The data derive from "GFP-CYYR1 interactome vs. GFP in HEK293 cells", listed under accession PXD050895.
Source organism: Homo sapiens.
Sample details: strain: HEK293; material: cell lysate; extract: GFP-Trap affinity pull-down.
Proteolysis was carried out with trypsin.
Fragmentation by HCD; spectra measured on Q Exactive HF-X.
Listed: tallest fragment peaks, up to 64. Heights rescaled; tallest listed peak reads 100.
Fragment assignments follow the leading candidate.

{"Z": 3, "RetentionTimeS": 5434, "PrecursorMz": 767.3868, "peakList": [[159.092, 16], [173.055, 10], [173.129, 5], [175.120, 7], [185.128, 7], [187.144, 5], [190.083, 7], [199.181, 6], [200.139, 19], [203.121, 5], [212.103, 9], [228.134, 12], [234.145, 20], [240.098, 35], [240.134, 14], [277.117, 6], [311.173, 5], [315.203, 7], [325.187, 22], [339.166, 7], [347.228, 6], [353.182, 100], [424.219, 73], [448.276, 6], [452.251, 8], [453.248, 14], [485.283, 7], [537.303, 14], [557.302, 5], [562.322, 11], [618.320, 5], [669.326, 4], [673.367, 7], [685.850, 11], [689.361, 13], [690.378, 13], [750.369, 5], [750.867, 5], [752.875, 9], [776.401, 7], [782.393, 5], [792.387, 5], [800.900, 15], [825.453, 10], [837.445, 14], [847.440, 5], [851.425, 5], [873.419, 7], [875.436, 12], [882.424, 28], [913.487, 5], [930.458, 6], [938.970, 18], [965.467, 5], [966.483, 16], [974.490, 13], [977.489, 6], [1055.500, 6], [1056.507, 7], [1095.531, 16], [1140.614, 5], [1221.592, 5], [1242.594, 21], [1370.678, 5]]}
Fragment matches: 234.145 (y2 +SK) | 347.228 (y3 +L) | 448.276 (y4 +T) | 562.322 (y5 +N) | 690.378 (y6 +Q) | 837.445 (y7 +F) | 966.483 (y8 +E) | 1095.531 (y9 +E) | 1242.594 (y10 +F) | 685.850 (y11 2+ +K) | 750.369 (y12 2+ +E) | 800.900 (y13 2+ +T) | 882.424 (y14 2+ +Y) | 938.970 (y15 2+ +L) | 974.490 (y16 2+ +A) | 240.098 (b2 +(-17.03)-QQ) | 353.182 (b3 +L) | 424.219 (b4 +A) | 537.303 (b5 +L) | 930.458 (b8 +YTE) | 792.387 (y13-NH3 2+) | 873.419 (y14-H2O 2+) | 212.103 (a2) | 325.187 (a3) | 185.128 (internal-LA) | 277.117 (internal-FE) | 750.867 (y12 2+ 13C)
Ranked matches: {"(-17.03)-QQLALYTEKFEEFQNTLSK": 0.99}
PTMs: cyclisation to pyroglutamate on the N-terminus
Elemental formula: C105H158N24O34
Precursor mass error: +0.6 ppm
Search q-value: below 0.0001
Observed mass: 2299.139 Da